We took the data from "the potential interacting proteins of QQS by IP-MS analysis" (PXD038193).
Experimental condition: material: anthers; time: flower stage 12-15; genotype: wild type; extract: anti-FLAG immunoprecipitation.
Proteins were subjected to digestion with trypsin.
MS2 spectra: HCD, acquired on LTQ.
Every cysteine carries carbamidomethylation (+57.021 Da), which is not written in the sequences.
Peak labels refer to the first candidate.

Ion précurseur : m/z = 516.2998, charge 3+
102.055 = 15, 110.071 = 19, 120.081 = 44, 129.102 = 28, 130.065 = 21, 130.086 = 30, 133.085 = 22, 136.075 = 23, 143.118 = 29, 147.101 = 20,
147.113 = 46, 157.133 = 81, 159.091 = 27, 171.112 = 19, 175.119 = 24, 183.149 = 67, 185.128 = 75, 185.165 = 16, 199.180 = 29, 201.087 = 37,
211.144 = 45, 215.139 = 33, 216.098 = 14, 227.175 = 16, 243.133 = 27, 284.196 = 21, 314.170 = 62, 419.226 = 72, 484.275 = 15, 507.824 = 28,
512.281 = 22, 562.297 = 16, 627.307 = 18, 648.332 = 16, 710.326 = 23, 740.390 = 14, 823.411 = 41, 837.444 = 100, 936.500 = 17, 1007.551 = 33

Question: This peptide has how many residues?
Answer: 14 residues long.

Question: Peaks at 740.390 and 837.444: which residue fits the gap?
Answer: Gap: 97.054 | Match: proline (P) | Residue mass: 97.053

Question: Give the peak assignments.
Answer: 147.113: y(1) | 512.281: y(4) | 627.307: y(5) | 740.390: y(6) | 837.444: y(7) | 419.226: y(7)^2 | 1007.551: y(9) | 185.128: b(2) | 314.170: b(3) | 129.102: y(1)-H2O | 130.086: y(1)-NH3 | 157.133: a(2) | 143.118: IG-CO internal | 171.112: IG internal | 183.149: LP-CO internal | 199.180: LI-CO internal | 201.087: AE internal | 211.144: LP internal | 215.139: EL-CO internal | 227.175: LI internal | 243.133: EL internal | 284.196: LIG internal | 562.297: PLDHV internal | 102.055: Imm-E | 110.071: Imm-H

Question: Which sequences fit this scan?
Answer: IAELIGLPLDHVEK (near certain, 99%)

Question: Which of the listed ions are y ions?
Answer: y1, y4, y5, y6, y7 and y9.

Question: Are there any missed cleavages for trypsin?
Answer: No.

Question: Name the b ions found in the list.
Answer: b2 and b3.

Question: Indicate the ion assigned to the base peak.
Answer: At m/z 837.444: y(7), corresponding to the last 7 residues (PLDHVEK), charge 1+.